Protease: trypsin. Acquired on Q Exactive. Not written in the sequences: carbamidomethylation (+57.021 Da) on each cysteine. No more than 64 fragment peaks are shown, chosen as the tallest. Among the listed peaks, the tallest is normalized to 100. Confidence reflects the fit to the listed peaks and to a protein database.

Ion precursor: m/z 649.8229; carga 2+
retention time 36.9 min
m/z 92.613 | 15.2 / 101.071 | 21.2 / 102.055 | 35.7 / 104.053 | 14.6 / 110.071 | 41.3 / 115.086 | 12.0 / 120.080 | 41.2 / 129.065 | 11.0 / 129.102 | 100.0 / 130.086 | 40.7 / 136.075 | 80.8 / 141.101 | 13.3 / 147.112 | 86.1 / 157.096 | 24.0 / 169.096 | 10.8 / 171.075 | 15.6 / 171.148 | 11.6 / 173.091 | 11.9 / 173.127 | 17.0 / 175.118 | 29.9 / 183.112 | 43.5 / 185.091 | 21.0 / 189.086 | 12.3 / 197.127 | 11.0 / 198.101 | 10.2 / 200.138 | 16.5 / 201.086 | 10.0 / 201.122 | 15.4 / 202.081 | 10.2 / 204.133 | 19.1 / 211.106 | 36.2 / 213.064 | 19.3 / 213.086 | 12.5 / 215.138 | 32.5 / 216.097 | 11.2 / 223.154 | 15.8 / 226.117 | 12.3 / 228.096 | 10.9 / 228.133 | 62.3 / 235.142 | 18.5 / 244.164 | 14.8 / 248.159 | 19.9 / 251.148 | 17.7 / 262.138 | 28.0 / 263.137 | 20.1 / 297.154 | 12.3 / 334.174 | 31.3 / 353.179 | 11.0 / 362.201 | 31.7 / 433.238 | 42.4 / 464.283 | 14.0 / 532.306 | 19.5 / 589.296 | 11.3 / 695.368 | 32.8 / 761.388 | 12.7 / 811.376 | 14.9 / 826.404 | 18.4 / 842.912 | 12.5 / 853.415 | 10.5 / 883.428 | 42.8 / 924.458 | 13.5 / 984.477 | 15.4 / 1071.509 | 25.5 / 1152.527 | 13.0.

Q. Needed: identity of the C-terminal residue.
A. Residue: lysine (K).

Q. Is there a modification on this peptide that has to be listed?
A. No modification to report.

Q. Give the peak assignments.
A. 147.112: y1 | 248.159: y2 | 362.201: y3 | 433.238: y4 | 532.306: y5 | 695.368: y6 | 826.404: y7 | 883.428: y8 | 984.477: y9 | 1071.509: y10 | 228.133: b2 | 1152.527: b11 | 129.102: y1-H2O | 130.086: y1-NH3 | 211.106: b2-NH3 | 297.154: b3-H2O | 200.138: a2 | 171.075: int. ST-H2O | 189.086: int. ST | 202.081: int. NS | 216.097: int. NT | 235.142: int. YV-CO | 263.137: int. YV | 334.174: int. YVA | 104.053: Imm-M | 136.075: Imm-Y

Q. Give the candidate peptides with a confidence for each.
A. LNSTGMYVANTK [99%]